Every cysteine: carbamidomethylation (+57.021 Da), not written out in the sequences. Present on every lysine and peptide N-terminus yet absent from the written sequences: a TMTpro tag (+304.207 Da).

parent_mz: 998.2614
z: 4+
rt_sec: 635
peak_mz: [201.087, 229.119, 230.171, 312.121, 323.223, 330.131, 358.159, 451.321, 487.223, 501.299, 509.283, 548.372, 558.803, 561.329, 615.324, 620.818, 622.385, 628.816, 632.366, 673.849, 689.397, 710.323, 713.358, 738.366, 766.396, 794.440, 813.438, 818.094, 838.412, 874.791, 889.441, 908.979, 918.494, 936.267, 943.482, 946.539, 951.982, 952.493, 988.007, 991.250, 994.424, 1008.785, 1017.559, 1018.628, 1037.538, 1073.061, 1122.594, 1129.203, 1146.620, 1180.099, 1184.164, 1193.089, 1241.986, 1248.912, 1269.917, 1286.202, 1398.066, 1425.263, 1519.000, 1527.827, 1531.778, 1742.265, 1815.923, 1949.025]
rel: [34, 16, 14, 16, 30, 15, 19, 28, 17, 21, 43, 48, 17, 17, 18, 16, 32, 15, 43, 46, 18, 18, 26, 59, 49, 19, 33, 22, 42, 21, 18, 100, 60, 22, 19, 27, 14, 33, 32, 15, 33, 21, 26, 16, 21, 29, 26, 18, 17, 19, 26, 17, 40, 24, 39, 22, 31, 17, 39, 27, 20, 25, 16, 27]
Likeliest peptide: GAQAGTQVEEAEAEAVAVASGTAGGDDGGASGRPLPK (confidence 0.90)
Modifications: only the fixed ones
Formula: C154[13C]14H275N45[15N]4O62
Matched intensity: 35%
Cleavages seen: 16 of 36
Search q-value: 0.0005
Order not fixed by the main ion series: G1-Q3, T6-Q7, E10-A15, G21-A23, G24-D27, G28-L35
Annotation: 312.121 is int(EEA-18); 330.131 is int(EEA); 358.159 is int(VEE); 451.321 is y1; 548.372 is y2; 561.329 is b3; 622.385 is y10^2; 632.366 is b4; 689.397 is b5; 794.440 is y14^2; 908.979 is y17^2; 918.494 is b7; 943.482 is y18-18^2; 952.493 is y18^2; 988.007 is y19^2; 1017.559 is b8; 1037.538 is y20^2; 1073.061 is y21^2; 1122.594 is y22^2; 1146.620 is b9

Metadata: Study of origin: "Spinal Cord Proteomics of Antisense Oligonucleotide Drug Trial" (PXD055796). Sampled organism(s): Homo sapiens. The protease used was trypsin. Fragmentation was carried out by HCD, with Orbitrap Astral as the instrument.